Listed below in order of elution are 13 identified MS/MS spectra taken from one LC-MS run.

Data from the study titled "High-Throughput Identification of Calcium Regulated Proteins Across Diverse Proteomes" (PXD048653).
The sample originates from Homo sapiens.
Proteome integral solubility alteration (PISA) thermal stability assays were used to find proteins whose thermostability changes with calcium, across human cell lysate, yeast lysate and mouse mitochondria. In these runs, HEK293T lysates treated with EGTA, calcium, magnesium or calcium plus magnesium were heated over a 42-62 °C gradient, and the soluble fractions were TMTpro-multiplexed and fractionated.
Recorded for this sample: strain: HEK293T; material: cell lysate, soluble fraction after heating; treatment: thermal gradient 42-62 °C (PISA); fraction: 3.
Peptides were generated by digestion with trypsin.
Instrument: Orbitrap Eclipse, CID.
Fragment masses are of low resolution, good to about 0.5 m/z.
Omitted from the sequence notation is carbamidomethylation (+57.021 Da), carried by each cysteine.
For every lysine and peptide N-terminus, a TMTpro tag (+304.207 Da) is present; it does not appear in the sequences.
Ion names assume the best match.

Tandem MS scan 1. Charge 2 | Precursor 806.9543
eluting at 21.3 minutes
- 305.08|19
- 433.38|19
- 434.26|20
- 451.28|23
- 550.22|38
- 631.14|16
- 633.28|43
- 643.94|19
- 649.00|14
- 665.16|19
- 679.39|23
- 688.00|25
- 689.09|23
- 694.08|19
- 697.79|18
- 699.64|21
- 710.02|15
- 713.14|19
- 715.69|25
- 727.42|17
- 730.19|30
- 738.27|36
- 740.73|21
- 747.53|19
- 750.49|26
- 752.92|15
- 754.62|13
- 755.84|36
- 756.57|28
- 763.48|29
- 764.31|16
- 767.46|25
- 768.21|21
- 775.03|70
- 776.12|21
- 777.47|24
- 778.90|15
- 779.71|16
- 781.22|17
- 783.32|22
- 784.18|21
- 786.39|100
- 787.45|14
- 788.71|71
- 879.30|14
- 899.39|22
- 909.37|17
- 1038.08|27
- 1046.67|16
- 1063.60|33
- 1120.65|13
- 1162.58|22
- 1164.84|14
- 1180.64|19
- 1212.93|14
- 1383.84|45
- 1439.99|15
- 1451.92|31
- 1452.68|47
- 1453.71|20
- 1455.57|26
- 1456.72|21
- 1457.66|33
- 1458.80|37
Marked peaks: 451.28: y1 +K, 550.22: y2 +V, 679.39: y3 +E, 750.49: y4 +A, 879.30: y5 +E, 1180.64: y8 +AET, 433.38: b1 +Q, 633.28: b3 +AE, 1063.60: b7, 1162.58: b8 +V, 434.26: y1-NH3
Matches: {"QAETEAEVK": "90%"}
Species: Homo sapiens

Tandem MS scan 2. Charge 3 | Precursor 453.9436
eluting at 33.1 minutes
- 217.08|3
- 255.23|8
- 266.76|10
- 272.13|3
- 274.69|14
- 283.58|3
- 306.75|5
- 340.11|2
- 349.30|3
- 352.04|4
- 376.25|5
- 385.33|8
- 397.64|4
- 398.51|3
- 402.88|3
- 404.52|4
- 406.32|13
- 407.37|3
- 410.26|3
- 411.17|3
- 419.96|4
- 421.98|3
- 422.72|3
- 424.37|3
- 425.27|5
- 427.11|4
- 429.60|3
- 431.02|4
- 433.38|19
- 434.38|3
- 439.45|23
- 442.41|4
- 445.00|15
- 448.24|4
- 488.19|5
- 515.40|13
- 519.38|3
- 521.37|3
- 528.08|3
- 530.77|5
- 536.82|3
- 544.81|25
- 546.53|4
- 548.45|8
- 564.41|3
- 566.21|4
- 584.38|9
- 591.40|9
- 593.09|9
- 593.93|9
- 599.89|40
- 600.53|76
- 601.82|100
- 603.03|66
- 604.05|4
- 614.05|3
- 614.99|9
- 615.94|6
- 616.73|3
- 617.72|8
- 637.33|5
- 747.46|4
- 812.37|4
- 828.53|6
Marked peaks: 272.13: y2 +PR, 385.33: y3 +L, 584.38: y5 +QA, 828.53: y7 +PF, 376.25: b1 +A, 266.76: b2²⁺ +R, 544.81: b7²⁺, 255.23: y2-NH3, 515.40: b2-NH3
Matches: {"ARPFQALPR": "95%"}
Species: Homo sapiens

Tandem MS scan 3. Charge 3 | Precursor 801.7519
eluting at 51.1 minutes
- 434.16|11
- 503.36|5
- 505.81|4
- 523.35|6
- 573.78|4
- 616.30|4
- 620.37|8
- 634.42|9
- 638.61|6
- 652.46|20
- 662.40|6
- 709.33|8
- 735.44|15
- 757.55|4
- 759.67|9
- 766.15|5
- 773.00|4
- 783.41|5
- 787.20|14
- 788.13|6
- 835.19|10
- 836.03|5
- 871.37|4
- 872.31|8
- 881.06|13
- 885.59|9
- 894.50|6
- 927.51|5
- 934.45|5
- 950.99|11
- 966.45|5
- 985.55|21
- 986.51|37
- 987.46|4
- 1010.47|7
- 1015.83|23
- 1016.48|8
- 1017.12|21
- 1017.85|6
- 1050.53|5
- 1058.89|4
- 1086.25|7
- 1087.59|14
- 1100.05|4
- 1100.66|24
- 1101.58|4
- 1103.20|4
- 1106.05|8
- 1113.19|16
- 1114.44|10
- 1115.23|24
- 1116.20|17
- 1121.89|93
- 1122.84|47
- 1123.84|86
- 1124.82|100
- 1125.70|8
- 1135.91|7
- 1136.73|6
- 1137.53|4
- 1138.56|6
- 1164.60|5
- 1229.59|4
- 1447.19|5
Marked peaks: 1100.66: y10, 1229.59: y11 +E, 835.19: y15²⁺, 985.55: y18²⁺ +SLT, 434.16: b1 +E, 634.42: b3 +SL, 735.44: b4 +T, 523.35: b7²⁺ +PGR, 652.46: b9²⁺ +EE, 709.33: b10²⁺ +N, 894.50: b14²⁺, 950.99: b15²⁺ +L, 1050.53: b17²⁺ +AQ, 1115.23: b18²⁺ +E, 1106.05: b18-H2O²⁺, 885.59: y16²⁺ or b14-H2O²⁺, 986.51: y9 or b16²⁺, 1101.58: y10 13C
Matches: {"ESLTPGREENPSSVLAQER": "99%"}
Species: Homo sapiens

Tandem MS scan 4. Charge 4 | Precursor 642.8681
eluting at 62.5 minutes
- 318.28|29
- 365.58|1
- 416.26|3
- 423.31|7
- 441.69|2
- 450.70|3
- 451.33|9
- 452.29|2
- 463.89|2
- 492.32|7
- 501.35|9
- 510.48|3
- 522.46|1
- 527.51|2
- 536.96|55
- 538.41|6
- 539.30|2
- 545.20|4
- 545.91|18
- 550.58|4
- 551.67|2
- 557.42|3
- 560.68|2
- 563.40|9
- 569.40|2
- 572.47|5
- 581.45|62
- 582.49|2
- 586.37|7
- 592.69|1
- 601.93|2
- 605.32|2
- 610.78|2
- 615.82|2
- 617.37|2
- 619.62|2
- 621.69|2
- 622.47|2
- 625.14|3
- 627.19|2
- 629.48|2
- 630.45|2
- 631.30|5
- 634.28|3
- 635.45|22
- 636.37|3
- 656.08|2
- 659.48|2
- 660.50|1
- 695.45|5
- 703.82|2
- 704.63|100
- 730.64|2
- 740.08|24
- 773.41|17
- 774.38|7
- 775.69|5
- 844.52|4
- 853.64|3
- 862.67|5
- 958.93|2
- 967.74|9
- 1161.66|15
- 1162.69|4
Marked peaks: 451.33: y1 +K, 538.41: y2 +S, 635.45: y3 +P, 318.28: y3²⁺, 423.31: y5²⁺ +PL, 704.63: y11²⁺, 740.08: y12²⁺ +A, 659.48: b4, 545.91: b9²⁺, 1161.66: b10 +A, 581.45: b10²⁺, 862.67: b16²⁺, 967.74: b18²⁺ +PL, 572.47: b10-H2O²⁺, 853.64: b16-H2O²⁺, 452.29: y1 13C, 539.30: y2 13C, 636.37: y3 13C, 1162.69: b10 13C
Matches: {"SPAVATSTAAPPPPSSPLPSK": "99%"}
Species: Homo sapiens

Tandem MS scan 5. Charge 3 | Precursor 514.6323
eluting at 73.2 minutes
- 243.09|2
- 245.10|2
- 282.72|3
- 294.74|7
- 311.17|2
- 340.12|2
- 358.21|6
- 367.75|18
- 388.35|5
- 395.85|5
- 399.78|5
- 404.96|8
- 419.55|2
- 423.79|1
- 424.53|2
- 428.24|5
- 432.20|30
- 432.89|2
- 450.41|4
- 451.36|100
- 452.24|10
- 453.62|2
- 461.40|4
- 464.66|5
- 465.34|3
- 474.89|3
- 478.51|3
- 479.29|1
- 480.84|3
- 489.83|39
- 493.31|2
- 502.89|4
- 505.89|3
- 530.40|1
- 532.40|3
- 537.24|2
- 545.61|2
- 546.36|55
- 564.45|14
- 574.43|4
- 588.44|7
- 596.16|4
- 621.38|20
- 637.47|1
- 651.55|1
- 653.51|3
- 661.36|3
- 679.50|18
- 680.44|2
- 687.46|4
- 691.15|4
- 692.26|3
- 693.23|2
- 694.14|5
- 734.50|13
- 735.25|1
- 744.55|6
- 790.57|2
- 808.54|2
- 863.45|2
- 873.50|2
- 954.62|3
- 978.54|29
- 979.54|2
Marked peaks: 451.36: y1 +K, 564.45: y2 +L, 282.72: y2²⁺, 679.50: y3 +D, 808.54: y4 +E, 404.96: y4²⁺, 461.40: y5²⁺ +L, 493.31: b2 +GM, 621.38: b3 +Q, 734.50: b4 +L, 367.75: b4²⁺, 863.45: b5 +E, 432.20: b5²⁺, 978.54: b6 +D, 489.83: b6²⁺, 546.36: b7²⁺ +L, 465.34: a2, 452.24: y1 13C, 680.44: y3 13C, 979.54: b6 13C
Matches: {"GMQLEDLK": "99%"}
Species: Homo sapiens

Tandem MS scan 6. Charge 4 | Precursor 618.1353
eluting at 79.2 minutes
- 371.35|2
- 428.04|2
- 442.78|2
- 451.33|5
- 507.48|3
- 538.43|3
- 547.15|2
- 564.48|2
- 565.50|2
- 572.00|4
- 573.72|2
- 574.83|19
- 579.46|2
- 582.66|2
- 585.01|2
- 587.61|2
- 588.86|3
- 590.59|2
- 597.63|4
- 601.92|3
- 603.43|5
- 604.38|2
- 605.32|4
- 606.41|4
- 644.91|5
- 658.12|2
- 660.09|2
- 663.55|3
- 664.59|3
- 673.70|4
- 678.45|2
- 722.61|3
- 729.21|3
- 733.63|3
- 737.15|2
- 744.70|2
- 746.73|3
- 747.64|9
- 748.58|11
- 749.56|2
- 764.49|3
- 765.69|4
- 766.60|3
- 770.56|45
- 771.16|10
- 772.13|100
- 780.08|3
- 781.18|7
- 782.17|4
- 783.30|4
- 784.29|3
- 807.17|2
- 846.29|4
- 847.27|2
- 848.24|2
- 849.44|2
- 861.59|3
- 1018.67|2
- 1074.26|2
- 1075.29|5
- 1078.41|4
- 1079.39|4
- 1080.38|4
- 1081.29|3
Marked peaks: 451.33: y1 +K, 538.43: y2 +S, 748.58: y4 +PL, 664.59: y6²⁺ +FK, 861.59: b6²⁺, 574.83: b6³⁺, 749.56: y4 13C
Matches: {"FKEEFKPLSK": "90%"}
Species: Homo sapiens

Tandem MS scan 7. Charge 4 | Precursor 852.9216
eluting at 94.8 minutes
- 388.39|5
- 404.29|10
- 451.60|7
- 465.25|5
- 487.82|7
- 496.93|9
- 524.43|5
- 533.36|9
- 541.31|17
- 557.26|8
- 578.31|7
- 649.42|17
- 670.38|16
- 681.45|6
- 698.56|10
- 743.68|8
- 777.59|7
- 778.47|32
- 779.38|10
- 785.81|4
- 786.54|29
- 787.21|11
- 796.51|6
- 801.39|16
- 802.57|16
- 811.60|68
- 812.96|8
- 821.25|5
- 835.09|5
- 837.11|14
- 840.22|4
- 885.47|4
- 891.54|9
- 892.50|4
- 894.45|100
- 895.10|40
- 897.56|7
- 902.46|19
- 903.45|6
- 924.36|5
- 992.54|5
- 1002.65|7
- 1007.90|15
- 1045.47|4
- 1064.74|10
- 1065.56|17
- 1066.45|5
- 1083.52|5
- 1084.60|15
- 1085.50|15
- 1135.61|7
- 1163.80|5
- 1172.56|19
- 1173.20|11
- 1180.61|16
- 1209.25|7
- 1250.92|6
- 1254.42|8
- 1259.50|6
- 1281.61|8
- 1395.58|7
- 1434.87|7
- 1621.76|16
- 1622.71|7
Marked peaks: 404.29: y4, 541.31: y5 +H, 670.38: y6 +E, 801.39: y7 +M, 902.46: y8 +T, 1065.56: y9 +Y, 533.36: y9²⁺, 1180.61: y10 +D, 1281.61: y11 +T, 1395.58: y12 +N, 698.56: y12²⁺, 1621.76: y14 +PE, 811.60: y14²⁺, 1135.61: y17²⁺ +KTD, 1209.25: y18²⁺ +F, 1259.50: y19²⁺ +T, 465.25: b1 +C, 578.31: b2 +L, 649.42: b3 +A, 778.47: b4 +E, 891.54: b5 +I, 992.54: b6 +T, 496.93: b6²⁺, 786.54: b8²⁺ +FK, 837.11: b9²⁺ +T, 894.45: b10²⁺ +D, 1007.90: b12²⁺ +PE, 1064.74: b13²⁺ +N, 1172.56: b15²⁺ +TD, 1254.42: b16²⁺ +Y, 1434.87: b19²⁺ +TME, 885.47: y8-NH3, 802.57: y14-H2O²⁺, 1163.80: b15-H2O²⁺, 779.38: b4 13C, 892.50: b5 13C, 903.45: y8 13C, 1066.45: y9 13C, 1622.71: y14 13C
Matches: {"CLAEITFKTDPENTDYTMEHGATR": "99%"}
Species: Homo sapiens

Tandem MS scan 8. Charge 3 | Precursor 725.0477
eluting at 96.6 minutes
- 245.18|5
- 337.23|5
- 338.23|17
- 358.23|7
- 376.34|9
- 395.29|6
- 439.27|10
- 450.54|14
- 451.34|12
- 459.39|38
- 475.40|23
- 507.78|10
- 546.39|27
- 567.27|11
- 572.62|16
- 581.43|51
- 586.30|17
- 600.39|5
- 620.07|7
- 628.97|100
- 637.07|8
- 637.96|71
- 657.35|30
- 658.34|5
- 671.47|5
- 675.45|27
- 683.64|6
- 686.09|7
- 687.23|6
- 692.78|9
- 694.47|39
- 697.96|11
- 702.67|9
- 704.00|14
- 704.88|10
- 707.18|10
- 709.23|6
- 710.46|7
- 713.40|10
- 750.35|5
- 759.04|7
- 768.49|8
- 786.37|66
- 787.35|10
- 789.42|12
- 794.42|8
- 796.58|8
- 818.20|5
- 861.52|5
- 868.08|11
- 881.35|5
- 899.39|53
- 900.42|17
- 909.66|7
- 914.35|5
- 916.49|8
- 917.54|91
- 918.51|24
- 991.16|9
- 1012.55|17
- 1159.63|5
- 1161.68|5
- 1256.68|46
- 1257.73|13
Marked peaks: 338.23: y2 +YR, 439.27: y3 +T, 586.30: y4 +M[+15.9949], 657.35: y5 +A, 786.37: y6 +E, 1012.55: y8 +LI, 1159.63: y9 +F, 1256.68: y10 +P, 628.97: y10²⁺, 692.78: y11²⁺ +Q, 376.34: b1 +A, 475.40: b2 +V, 546.39: b3 +A, 675.45: b4 +E, 789.42: b5 +N, 395.29: b5²⁺, 917.54: b6 +Q, 459.39: b6²⁺, 507.78: b7²⁺ +P, 1161.68: b8 +F, 581.43: b8²⁺, 637.96: b9²⁺ +L, 694.47: b10²⁺ +I, 759.04: b11²⁺ +E, 794.42: b12²⁺ +A, 868.08: b13²⁺ +M[+15.9949], 572.62: b8-H2O²⁺, 909.66: b14-H2O²⁺, 991.16: b15-H2O²⁺, 899.39: y7 or y15²⁺, 658.34: y5 13C, 787.35: y6 13C, 1257.73: y10 13C
Matches: {"AVAENQPFLIEAM[+15.9949]TYR": "99%"}
Species: Homo sapiens

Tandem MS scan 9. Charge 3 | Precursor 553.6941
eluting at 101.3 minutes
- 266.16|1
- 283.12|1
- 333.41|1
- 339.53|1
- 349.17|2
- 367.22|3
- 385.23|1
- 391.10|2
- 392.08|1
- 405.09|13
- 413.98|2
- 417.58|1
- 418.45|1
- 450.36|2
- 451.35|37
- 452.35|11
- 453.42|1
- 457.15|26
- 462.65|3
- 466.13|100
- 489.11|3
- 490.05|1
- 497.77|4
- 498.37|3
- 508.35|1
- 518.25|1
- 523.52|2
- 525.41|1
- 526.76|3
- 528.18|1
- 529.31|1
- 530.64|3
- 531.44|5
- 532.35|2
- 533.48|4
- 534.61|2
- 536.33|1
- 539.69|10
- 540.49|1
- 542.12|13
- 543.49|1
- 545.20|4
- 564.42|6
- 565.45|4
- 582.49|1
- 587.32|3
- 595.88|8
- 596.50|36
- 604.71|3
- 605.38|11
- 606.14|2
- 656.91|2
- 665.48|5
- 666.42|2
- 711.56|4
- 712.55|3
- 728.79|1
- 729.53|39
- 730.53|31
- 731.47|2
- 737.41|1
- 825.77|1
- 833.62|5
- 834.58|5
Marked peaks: 451.35: y1 +K, 564.42: y2 +L, 665.48: y3 +T, 833.62: y5 +PA, 466.13: y6²⁺ +P, 531.44: b2 +IL, 729.53: b4 +PT, 711.56: b4-H2O, 405.09: b5-H2O²⁺, 539.69: b8-H2O²⁺, 595.88: b9-H2O²⁺, 457.15: y6-H2O²⁺ or y6-NH3²⁺, 452.35: y1 13C, 532.35: b2 13C, 666.42: y3 13C
Matches: {"ILPTPPATLK": "99%"}
Species: Homo sapiens

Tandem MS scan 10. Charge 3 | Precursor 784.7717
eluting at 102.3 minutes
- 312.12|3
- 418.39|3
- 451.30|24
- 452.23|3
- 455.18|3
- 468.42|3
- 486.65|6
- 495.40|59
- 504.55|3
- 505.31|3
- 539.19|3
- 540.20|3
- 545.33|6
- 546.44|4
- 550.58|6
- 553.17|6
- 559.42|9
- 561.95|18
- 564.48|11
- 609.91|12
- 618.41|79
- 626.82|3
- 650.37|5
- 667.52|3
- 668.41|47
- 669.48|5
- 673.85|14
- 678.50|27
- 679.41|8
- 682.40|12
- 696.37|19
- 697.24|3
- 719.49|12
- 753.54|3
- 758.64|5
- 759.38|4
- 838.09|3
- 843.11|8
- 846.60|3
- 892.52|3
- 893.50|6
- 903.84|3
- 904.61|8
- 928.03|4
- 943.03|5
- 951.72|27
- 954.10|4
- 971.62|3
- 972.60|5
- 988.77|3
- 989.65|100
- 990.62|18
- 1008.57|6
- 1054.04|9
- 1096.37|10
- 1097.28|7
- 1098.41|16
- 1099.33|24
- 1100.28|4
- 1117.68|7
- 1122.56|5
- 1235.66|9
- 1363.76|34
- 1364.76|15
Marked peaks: 451.30: y1 +K, 564.48: y2 +L, 678.50: y3 +N, 892.52: y5 +DV, 989.65: y6 +P, 495.40: y6²⁺, 1117.68: y7 +Q, 559.42: y7²⁺, 843.11: y12²⁺, 418.39: b1 +L, 505.31: b2 +S, 668.41: b3 +Y, 893.50: b5 +PQ, 1008.57: b6 +D, 1122.56: b7 +N, 561.95: b7²⁺, 1235.66: b8 +L, 618.41: b8²⁺, 1363.76: b9 +Q, 682.40: b9²⁺, 838.09: b12²⁺ +PDV, 951.72: b14²⁺ +NL, 971.62: y6-H2O, 972.60: y6-NH3, 650.37: b3-H2O, 673.85: b9-H2O²⁺ or b9-NH3²⁺, 452.23: y1 13C, 669.48: b3 13C, 679.41: y3 13C, 990.62: y6 13C, 1364.76: b9 13C
Matches: {"LSYPQDNLQPDVNLK": "99%"}
Species: Homo sapiens

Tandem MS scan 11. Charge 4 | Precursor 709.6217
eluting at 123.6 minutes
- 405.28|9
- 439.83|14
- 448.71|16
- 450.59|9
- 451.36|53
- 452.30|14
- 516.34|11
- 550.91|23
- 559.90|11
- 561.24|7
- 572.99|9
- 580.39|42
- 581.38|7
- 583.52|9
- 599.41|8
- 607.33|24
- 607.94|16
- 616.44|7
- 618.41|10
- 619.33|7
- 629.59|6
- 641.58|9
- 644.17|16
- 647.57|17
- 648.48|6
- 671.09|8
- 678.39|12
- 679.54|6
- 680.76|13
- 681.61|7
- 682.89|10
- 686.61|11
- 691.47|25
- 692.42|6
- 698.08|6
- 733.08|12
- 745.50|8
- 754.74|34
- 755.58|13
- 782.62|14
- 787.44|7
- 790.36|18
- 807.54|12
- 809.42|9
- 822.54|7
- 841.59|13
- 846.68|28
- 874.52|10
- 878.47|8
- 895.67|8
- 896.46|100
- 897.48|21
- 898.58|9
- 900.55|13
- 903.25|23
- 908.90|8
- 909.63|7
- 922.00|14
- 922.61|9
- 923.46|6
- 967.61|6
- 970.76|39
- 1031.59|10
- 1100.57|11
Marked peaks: 451.36: y1 +K, 580.39: y2 +E, 822.54: y4 +IE, 909.63: y5 +S, 922.00: y15²⁺, 970.76: y16²⁺ +P, 678.39: b3 +QMN, 809.42: b4 +M, 896.46: b5 +S, 691.47: y3-H2O, 787.44: y12-H2O²⁺, 878.47: b5-H2O, 671.09: b10-H2O²⁺, 405.28: a1 or b4²⁺, 452.30: y1 13C, 581.38: y2 13C, 679.54: b3 13C, 897.48: b5 13C
Matches: {"QMNMSPPPGNAGPVIMSIEEK": "90%"}

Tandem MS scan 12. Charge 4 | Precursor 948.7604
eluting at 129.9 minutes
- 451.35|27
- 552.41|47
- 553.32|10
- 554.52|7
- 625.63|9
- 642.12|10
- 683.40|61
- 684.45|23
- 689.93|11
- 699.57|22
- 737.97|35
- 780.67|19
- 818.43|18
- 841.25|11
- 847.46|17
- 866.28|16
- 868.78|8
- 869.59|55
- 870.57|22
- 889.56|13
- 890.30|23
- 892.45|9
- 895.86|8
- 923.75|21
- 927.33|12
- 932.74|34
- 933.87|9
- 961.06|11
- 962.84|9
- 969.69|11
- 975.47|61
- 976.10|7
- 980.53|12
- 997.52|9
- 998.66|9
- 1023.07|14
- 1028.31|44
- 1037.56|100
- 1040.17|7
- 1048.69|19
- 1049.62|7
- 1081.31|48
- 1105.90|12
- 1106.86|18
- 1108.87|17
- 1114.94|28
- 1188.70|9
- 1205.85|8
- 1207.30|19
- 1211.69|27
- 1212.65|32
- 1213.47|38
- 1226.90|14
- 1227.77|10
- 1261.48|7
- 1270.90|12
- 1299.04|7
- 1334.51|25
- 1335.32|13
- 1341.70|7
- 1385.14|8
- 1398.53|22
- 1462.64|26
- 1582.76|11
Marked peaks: 451.35: y1 +K, 552.41: y2 +T, 683.40: y3 +M, 869.59: y4 +W, 997.52: y5 +Q, 889.56: b5, 625.63: b8²⁺ +NFV, 689.93: b9²⁺ +E, 1048.69: b13²⁺, 699.57: b13³⁺, 737.97: b14³⁺ +D, 780.67: b15³⁺ +Q, 1226.90: b16²⁺ +L, 818.43: b16³⁺, 847.46: b17³⁺ +S, 1299.04: b18²⁺ +G, 866.28: b18³⁺, 1334.51: b19²⁺ +A, 1398.53: b20²⁺ +Q, 932.74: b20³⁺, 1462.64: b21²⁺ +Q, 975.47: b21³⁺, 1037.56: b22³⁺ +W, 1081.31: b23³⁺ +M, 1114.94: b24³⁺ +T, 980.53: y5-NH3, 1261.48: b17-H2O²⁺, 962.84: b11²⁺ or y20-H2O³⁺, 553.32: y2 13C, 684.45: y3 13C, 870.57: y4 13C
Matches: {"GREEINFVEIKGDDQLSGAQQWMTK": "99%"}
Species: Homo sapiens

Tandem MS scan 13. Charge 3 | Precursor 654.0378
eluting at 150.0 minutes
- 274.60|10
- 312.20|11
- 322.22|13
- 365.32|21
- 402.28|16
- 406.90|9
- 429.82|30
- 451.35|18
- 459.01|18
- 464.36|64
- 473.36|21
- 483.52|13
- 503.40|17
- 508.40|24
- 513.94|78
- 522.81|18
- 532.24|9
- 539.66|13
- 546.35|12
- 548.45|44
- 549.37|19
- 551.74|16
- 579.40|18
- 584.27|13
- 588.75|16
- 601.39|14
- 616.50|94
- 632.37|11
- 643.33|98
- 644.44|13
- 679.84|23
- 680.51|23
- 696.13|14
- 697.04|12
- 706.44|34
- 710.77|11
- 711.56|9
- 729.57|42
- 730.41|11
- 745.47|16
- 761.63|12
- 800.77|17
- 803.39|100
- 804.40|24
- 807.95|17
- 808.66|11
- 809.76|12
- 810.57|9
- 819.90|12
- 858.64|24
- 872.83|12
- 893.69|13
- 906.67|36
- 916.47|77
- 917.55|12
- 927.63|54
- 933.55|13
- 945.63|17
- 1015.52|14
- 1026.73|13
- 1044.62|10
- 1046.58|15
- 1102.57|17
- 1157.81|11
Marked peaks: 322.22: y2 +FR, 546.35: y4 +SH, 643.33: y5 +P, 803.39: y6 +C, 402.28: y6²⁺, 916.47: y7 +L, 459.01: y7²⁺, 1015.52: y8 +V, 508.40: y8²⁺, 1102.57: y9 +S, 551.74: y9²⁺, 503.40: b2 +VV, 858.64: b5 +IIE, 429.82: b5²⁺, 945.63: b6 +S, 1044.62: b7 +V, 522.81: b7²⁺, 1157.81: b8 +L, 579.40: b8²⁺, 819.90: b12²⁺, 893.69: b13²⁺ +F, 927.63: b6-H2O, 1026.73: b7-H2O, 616.50: b3 or y10²⁺, 729.57: b4 or y12²⁺, 644.44: y5 13C, 804.40: y6 13C, 917.55: y7 13C
Matches: {"VVIIESVLCPSHFR": "99%"}
Species: Homo sapiens